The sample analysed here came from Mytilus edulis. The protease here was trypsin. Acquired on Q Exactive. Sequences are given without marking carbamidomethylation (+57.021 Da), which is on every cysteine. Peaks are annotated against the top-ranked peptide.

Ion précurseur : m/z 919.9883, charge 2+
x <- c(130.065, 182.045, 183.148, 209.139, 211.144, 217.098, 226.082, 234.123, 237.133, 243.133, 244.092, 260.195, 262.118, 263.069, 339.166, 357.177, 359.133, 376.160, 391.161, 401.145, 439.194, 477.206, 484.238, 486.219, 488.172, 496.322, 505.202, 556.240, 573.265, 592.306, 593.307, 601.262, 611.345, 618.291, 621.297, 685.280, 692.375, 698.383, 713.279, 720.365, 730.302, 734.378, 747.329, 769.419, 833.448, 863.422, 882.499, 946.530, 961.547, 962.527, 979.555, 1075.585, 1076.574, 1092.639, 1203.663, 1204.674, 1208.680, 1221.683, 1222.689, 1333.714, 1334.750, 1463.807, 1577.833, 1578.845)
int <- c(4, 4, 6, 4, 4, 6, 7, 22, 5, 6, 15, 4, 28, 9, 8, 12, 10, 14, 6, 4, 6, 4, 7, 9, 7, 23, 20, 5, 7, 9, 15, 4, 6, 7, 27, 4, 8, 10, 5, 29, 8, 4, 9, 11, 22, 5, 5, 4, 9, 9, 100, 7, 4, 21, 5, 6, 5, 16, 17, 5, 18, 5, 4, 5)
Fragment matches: 183.148: int(IP-CO), 209.139: int(HV-CO), 211.144: int(IP), 226.082: int(NE-H2O), 234.123: a2+, 237.133: int(HV), 243.133: int(EL), 244.092: int(NE), 260.195: y2+, 262.118: b2+, 339.166: int(NEL-H2O), 357.177: int(NEL), 359.133: b3-NH3+, 376.160: b3+, 391.161: int(FNE), 439.194: int(SDHV), 477.206: a4+, 484.238: int(PLASD), 486.219: int(NELE), 488.172: b4-NH3+, 496.322: y4+, 505.202: b4+, 601.262: b5-NH3+, 611.345: y5+, 618.291: b5+, 621.297: int(PLASDH), 698.383: y6+, 730.302: b6-NH3+, 747.329: b6+, 769.419: y7+, 882.499: y8+, 961.547: y9-H2O+, 962.527: y9-NH3+, 979.555: y9+, 1092.639: y10+, 1203.663: y11-H2O+, 1204.674: y11-H2O+ iso1, 1221.683: y11+, 1222.689: y11+ iso1, 1334.750: y12+, 1463.807: y13+, 1577.833: y14+, 1578.845: y14+ iso1
What it could be:
1) NFNELEIPLASDHVLK (confidence 99%)
PTMs: none; Theoretical neutral mass: 1837.9574 Da; Precursor mass error: +2.5 ppm; Share of listed intensity explained: 76%; Bonds covered: 12 of 15; From protein: Chromo domain-containing protein (MEDL_28068, A0A8S3S538); Protein's organism: Mytilus edulis; Precursor neutral mass: 1837.962 Da